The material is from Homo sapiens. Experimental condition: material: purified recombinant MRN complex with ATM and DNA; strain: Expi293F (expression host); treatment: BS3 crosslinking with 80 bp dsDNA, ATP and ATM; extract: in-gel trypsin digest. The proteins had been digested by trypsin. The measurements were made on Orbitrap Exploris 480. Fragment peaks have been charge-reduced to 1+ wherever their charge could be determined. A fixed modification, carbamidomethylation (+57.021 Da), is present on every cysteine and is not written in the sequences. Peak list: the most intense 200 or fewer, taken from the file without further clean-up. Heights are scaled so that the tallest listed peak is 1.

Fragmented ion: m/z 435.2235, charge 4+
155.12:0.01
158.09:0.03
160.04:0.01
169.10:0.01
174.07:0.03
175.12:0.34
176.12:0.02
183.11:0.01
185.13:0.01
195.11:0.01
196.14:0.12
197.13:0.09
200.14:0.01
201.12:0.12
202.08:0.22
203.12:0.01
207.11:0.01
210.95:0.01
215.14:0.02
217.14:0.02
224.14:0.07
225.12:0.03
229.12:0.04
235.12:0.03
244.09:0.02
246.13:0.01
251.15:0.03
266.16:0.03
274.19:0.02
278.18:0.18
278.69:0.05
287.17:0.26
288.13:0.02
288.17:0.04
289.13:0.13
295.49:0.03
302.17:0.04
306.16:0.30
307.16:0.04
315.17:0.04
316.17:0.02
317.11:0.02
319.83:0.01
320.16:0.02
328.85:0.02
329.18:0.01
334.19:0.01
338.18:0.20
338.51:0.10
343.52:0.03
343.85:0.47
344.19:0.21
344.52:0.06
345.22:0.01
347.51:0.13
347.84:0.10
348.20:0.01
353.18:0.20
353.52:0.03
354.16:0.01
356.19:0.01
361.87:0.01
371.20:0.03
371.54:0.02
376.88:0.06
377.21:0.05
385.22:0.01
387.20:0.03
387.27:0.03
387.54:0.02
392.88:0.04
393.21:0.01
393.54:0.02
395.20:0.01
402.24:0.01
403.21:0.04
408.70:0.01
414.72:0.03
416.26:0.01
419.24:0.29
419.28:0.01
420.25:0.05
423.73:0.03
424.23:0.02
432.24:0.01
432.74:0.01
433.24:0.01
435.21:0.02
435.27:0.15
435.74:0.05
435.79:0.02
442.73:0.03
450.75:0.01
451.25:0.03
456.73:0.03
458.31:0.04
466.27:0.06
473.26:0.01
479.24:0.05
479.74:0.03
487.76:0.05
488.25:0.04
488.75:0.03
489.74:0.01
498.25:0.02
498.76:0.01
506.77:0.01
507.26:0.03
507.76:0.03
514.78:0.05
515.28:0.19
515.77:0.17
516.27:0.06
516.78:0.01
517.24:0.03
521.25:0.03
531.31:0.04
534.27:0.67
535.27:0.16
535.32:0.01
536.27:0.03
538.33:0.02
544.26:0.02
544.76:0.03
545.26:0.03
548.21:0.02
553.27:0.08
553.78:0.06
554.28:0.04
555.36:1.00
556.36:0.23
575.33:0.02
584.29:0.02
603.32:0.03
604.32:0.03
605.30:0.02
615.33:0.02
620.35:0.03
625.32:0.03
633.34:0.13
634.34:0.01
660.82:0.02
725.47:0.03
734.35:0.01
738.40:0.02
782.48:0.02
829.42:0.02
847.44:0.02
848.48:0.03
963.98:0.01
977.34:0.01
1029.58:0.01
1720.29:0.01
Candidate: QLELHKD[-18.0106]QMVDIMR
Probability: 45%
Other possibilities: QLE[-18.0106]LHKDQMVDIMR 40%; other 15%
The fragments leave the site open.
Protein's organism: Homo sapiens
Peak identities for the first candidate: y1-NH3 = 158.09, y1 = 175.12, y1 M+1 = 176.12, b2-H2O = 224.14, b2-NH3 = 225.12, y2-NH3 = 289.13, b5-H2O++ = 302.17, y2 = 306.16, y2 M+1 = 307.16, b3-H2O = 353.18, b3-NH3 = 354.16, y13++++ = 403.21, b7-H2O++ = 414.72, y3 = 419.24, y3 M+1 = 420.25, b7++ = 423.73, b7++ M+1 = 424.23, b4-H2O = 466.27, b8-NH3++ = 479.24, b8-NH3++ M+1 = 479.74, b8++ = 487.76, y4-NH3 = 517.24, y4 = 534.27, y4 M+1 = 535.27, y4 M+2 = 536.27, b9-NH3++ = 544.76, b9-NH3++ M+1 = 545.26, b9++ = 553.27, b9++ M+1 = 553.78, b9++ M+2 = 554.28, b5-H2O = 603.32, y5-H2O = 615.33, y5 = 633.34, y5 M+1 = 634.34, b7-NH3 = 829.42